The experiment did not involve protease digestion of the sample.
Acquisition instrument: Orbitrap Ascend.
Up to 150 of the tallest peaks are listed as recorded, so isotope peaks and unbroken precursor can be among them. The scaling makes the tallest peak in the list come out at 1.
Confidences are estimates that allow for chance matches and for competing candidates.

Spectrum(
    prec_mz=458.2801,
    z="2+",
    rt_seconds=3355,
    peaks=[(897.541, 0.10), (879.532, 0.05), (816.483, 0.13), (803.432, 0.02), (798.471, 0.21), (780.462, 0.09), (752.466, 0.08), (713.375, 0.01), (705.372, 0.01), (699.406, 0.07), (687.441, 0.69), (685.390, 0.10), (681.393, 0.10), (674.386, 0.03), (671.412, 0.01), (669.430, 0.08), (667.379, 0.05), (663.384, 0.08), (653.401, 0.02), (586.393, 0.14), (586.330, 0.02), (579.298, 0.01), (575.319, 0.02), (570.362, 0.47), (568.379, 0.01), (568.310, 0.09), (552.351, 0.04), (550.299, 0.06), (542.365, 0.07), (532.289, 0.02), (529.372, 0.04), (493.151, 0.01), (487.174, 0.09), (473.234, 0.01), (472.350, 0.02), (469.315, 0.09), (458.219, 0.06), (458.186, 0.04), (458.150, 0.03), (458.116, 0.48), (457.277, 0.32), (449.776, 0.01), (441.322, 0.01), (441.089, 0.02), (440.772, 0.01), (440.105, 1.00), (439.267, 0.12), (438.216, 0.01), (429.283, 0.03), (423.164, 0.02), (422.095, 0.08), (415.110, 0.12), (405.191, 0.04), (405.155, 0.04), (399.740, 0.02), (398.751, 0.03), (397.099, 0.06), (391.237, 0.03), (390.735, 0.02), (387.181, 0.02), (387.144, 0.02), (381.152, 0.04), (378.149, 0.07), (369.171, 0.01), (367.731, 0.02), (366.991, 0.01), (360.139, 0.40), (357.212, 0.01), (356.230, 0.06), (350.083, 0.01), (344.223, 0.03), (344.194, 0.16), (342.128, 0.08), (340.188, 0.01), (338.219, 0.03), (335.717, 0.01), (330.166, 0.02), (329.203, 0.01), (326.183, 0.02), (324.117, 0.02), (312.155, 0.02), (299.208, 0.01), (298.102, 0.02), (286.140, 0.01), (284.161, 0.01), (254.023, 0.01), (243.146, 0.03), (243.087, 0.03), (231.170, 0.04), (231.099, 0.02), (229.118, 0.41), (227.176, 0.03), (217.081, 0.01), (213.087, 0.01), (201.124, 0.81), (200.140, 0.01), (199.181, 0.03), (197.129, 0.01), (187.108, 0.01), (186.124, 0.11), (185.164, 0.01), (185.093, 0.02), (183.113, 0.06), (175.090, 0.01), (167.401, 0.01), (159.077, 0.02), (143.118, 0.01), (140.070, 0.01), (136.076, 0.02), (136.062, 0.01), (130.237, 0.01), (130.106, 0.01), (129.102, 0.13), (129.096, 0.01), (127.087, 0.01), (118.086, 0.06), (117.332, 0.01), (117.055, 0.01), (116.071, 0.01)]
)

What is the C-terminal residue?
Valine (V).

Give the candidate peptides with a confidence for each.
VETGGKLLV (confident, 99%)

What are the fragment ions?
y1 118.09; y2 231.17; y4 472.35; y5 529.37; y6 586.39; y7 687.44; y7 2+ 344.22; y8 816.48; b2 229.12; b3 330.17; b7 685.39; b8 798.47; b8 2+ 399.74; y7-H2O 669.43; b3-H2O 312.16; b7-H2O 667.38; b8-H2O 780.46; b8-H2O 2+ 390.74; a2 201.12; internal GGK 243.15; internal GKL 299.21; internal TGGK 344.19; internal GGKL 356.23

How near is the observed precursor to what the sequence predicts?
The m/z calculates to 458.2791, so the error is +2.1 ppm.

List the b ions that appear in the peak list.
b2, b3, b7 and b8.